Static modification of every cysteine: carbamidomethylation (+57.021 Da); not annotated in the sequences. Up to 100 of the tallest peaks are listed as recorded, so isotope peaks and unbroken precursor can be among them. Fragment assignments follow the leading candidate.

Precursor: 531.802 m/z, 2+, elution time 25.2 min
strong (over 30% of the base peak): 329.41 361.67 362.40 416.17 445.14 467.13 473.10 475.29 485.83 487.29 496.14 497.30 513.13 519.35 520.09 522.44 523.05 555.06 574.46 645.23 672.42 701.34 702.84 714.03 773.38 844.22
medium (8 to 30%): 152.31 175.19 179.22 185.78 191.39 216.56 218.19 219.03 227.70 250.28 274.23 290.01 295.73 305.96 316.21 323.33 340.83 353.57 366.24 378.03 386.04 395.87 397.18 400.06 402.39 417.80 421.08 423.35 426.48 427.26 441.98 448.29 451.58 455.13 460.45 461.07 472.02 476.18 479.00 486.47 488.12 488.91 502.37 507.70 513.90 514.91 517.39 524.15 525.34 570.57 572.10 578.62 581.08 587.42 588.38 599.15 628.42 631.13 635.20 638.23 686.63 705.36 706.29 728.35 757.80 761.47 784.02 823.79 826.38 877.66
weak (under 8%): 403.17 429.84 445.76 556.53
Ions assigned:
m/z 218.19: y2
m/z 219.03: b2
m/z 290.01: b3
m/z 362.40: y4
m/z 400.06: b4-H2O
m/z 475.29: y5
m/z 476.18: y5 isotope
m/z 523.05: precursor-H2O(2+)
m/z 556.53: y6-H2O
m/z 574.46: y6
m/z 645.23: y7
m/z 701.34: b7
m/z 773.38: y8
m/z 844.22: y9
Putative peptide: FAAQAVLGSAK
Conf.: near certain, 99%
Also possible: nothing close
Chemical formula: C48H79N13O14
Calculated monoisotopic mass: 1061.5869 Da
Matched intensity: 24%
Taxon: Trichococcus patagoniensis

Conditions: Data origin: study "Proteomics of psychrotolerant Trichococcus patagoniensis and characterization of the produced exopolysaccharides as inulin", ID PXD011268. Organism(s): Trichococcus patagoniensis. Cells lysed by French press; 40 µg protein run briefly on SDS gel, Coomassie stained, reduced and carbamidomethylated, cut into 4 slices, in-gel trypsin digestion; nanoLC–LTQ-Orbitrap XL MS/MS. The sample: strain: DSM 18806T; material: cells; treatment: growth at 30 °C; extract: French press lysate, in-gel tryptic digest; fraction: gel slice c. The enzyme used for digestion was trypsin. Tandem mass spectra were obtained by CID. The fragment scans are low resolution (about ±0.5 m/z).